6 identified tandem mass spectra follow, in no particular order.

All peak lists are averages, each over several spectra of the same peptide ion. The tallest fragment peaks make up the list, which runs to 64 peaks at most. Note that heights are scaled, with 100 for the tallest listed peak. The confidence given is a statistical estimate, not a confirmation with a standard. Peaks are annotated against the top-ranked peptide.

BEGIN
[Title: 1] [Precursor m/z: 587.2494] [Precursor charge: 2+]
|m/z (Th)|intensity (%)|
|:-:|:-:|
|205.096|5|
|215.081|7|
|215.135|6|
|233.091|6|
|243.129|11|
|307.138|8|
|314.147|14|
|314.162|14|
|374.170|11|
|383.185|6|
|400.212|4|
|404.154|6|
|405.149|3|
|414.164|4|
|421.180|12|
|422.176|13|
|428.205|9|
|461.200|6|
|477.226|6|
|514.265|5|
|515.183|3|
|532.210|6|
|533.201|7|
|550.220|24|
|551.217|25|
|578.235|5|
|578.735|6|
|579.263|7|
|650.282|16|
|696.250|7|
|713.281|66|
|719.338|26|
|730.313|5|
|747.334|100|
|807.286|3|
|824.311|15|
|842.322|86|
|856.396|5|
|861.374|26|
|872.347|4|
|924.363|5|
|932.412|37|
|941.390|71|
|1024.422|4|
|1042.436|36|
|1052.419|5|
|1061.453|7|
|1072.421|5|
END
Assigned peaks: {"y2": 307.14, "y3": 421.18, "y4": 550.22, "y5": 713.28, "y6": 842.32, "y7": 941.39, "y8": 1042.44, "b2": 233.09, "b4": 461.20, "y3-17": 404.15, "y4-18": 532.21, "y5-17": 696.25, "y6-18": 824.31, "y7-17": 924.36, "y8-18": 1024.42, "b2-18": 215.08, "b3-18": 314.15, "a2": 205.10, "precursor-18^2+": 578.24, "precursor-18^2+ iso1": 578.74}
Peptide call: MTVEYENC(+57.02)K (secure)

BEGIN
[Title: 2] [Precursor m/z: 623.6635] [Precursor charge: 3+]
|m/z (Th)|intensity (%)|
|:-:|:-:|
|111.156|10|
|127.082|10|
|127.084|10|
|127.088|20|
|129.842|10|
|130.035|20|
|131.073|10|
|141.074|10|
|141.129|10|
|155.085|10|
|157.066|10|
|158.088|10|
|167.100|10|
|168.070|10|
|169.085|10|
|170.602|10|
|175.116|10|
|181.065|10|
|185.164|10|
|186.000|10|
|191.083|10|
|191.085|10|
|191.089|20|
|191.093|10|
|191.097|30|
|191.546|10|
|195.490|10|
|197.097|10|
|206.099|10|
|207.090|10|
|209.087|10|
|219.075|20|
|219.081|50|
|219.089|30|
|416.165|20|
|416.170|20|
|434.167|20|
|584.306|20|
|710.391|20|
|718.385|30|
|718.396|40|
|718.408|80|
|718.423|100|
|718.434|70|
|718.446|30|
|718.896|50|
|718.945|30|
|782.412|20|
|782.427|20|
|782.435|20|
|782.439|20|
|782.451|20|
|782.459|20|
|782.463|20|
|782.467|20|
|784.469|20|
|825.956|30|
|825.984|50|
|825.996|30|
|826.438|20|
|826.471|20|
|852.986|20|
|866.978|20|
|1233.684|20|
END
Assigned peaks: {"y1": 175.12, "y7": 784.47, "y14^2+": 718.41, "y15^2+": 782.44, "y16^2+": 825.96, "b2": 219.08, "b4": 434.17, "y1-17": 158.09, "b4-18": 416.17, "a2": 191.09}
Peptide call: M(+15.99)ASQPAAANARPATVQIR (probable)
Protein: GTP-binding protein YPTM2 (YPTM2, Q05737) | Taxon: Zea mays

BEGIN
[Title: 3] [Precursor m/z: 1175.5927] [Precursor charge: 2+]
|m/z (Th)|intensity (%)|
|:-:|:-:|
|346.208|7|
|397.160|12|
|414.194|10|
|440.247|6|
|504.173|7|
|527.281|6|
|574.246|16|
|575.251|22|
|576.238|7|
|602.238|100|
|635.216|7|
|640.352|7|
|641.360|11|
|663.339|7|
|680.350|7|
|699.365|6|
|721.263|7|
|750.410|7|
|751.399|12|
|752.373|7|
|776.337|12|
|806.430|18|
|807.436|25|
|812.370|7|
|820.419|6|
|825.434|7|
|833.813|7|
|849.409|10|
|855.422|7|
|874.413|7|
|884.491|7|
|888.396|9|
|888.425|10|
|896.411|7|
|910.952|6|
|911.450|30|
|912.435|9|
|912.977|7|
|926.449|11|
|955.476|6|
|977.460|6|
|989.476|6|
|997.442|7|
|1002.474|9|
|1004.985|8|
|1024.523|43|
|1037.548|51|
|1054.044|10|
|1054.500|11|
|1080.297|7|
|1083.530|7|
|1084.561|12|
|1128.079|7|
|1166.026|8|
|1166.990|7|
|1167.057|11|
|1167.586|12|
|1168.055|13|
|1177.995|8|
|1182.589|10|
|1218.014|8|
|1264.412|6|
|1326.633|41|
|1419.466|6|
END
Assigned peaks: {"y12": 1326.63, "y19^2+": 1037.55, "b5": 602.24, "b7": 812.37, "b8": 911.45, "b9": 1024.52, "y10-17": 1083.53, "a5": 574.25, "precursor-17^2+": 1167.06}
Peptide call: M(+15.99)EPEVPLVIPEVNPEAMANVR (probable)

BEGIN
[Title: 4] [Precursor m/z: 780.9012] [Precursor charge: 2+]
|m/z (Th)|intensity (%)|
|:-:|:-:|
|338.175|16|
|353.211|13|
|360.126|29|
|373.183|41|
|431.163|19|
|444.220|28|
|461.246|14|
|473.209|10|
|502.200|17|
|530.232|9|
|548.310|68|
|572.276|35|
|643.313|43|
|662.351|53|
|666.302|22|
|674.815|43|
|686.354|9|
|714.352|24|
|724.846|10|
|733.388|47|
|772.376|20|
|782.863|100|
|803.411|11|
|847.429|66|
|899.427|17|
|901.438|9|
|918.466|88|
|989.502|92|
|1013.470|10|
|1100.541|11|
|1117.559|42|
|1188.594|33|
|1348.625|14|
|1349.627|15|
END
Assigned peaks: {"y2": 338.18, "y4": 548.31, "y5": 662.35, "y6": 733.39, "y7": 847.43, "y8": 918.47, "y9": 989.50, "y10": 1117.56, "y11": 1188.59, "y12": 1348.63, "y12^2+": 674.82, "b3": 373.18, "b4": 444.22, "b5": 572.28, "b6": 643.31, "b7": 714.35, "b9": 899.43, "b10": 1013.47, "y8-17": 901.44, "y10-17": 1100.54, "y12-17^2+": 666.30, "a7": 686.35, "precursor-17^2+": 772.38, "int(C(+57.02)AQ)": 360.13, "int(C(+57.02)AQA)": 431.16, "y12 iso1": 1349.63}
Peptide call: LVC(+57.02)AQAANANPLYR (secure)

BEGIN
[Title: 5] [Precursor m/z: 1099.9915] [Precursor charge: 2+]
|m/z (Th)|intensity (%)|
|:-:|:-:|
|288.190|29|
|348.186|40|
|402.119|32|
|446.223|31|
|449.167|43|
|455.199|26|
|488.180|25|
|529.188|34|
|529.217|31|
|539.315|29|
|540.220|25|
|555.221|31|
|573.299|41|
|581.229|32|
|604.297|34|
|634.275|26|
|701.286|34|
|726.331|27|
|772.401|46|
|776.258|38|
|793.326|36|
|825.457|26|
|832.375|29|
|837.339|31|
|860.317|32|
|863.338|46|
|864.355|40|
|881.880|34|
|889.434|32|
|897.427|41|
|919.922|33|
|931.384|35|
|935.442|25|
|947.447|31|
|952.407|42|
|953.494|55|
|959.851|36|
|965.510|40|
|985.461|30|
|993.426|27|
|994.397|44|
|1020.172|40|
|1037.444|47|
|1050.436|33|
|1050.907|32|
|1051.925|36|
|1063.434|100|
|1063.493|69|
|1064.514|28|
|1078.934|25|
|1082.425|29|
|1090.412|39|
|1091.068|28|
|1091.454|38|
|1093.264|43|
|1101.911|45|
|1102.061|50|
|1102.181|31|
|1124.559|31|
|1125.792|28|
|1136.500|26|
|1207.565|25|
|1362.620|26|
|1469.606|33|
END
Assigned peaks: {"y2": 288.19, "y7": 863.34, "y9": 1063.43, "y12": 1362.62, "y15^2+": 832.38, "b4": 449.17, "b8": 837.34, "b10": 1037.44, "b11": 1136.50, "b12": 1207.57, "b6-64": 529.22, "precursor-17^2+": 1091.45, "y7 iso1": 864.36}
Peptide call: M(+15.99)DVSSGPFSLVAEEDSDELR (probable)

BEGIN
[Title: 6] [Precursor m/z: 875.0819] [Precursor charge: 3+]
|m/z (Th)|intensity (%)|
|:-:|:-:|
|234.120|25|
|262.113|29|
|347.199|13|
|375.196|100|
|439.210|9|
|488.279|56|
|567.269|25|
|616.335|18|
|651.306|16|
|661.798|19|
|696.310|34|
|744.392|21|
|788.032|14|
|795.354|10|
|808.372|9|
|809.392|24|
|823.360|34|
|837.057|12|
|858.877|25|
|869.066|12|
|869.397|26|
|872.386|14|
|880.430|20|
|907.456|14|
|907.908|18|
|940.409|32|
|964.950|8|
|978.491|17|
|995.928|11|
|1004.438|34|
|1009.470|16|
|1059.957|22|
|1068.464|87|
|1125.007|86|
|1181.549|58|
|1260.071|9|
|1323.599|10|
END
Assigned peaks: {"y3": 439.21, "y5": 567.27, "y6": 696.31, "y7": 809.39, "y8": 880.43, "y9": 1009.47, "y12^2+": 661.80, "y15^2+": 823.36, "y16^2+": 858.88, "y17^2+": 940.41, "y18^2+": 1004.44, "y19^2+": 1068.46, "y20^2+": 1125.01, "y21^2+": 1181.55, "y21^3+": 788.03, "y22^3+": 837.06, "b2": 262.11, "b3": 375.20, "b4": 488.28, "b5": 616.34, "b6": 744.39, "b7": 907.46, "b8": 978.49, "b11^2+": 651.31, "b15^2+": 872.39, "b16^2+": 907.91, "y18-17^2+": 995.93, "y19-17^2+": 1059.96, "a2": 234.12, "a3": 347.20, "precursor-18^3+": 869.07, "precursor-17^3+": 869.40}
Peptide call: NFLIQQYAGHEPSEEAIEGAYEK (secure)

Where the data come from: In terms of species, the sample is from Zea mays. Fragmentation was done with CID.